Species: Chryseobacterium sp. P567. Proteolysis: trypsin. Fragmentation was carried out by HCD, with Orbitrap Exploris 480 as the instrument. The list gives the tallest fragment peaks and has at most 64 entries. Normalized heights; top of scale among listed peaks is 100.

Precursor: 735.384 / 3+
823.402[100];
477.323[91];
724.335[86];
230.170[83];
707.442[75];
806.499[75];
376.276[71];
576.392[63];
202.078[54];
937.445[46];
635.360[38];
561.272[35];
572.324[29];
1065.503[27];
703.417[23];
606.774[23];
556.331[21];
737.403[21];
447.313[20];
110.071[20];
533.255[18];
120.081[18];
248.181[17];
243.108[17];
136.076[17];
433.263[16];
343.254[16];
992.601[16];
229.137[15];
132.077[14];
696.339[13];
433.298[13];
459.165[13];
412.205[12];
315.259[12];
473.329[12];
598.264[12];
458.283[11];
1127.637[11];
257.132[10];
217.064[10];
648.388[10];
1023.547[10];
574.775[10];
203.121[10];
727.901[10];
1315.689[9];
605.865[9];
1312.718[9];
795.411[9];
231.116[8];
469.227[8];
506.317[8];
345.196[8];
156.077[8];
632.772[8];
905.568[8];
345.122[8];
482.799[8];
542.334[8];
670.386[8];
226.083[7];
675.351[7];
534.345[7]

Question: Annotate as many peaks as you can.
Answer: 376.28 y1 +K(+229.16), 477.32 y2 +T, 576.39 y3 +V, 806.50 y5 +VM, 905.57 y6 +V, 992.60 y7 +S, 345.20 b1 +(+229.16)-D, 561.27 b3 +SE, 724.34 b4 +Y, 823.40 b5 +V, 937.45 b6 +N, 1065.50 b7 +Q, 696.34 a4, 795.41 a5, 203.12 internal-VM-CO, 231.12 internal-VM, 243.11 internal-NQ, 136.08 immonium Y, 230.17 tag ion

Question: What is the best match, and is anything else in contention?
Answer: (+229.16)-DSEYVNQM(+15.99)SVVMVTK(+229.16)
Match probability: 99%
Next best: none

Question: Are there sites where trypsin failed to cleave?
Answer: No, none.

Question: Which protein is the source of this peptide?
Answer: DNA gyrase subunit A (gyrA, A0ABM8K416, Chryseobacterium gambrini), residues 609 to 623; the same sequence is also encoded elsewhere (other genes: 1).

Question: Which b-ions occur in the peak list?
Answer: b1, b3, b4, b5, b6 and b7.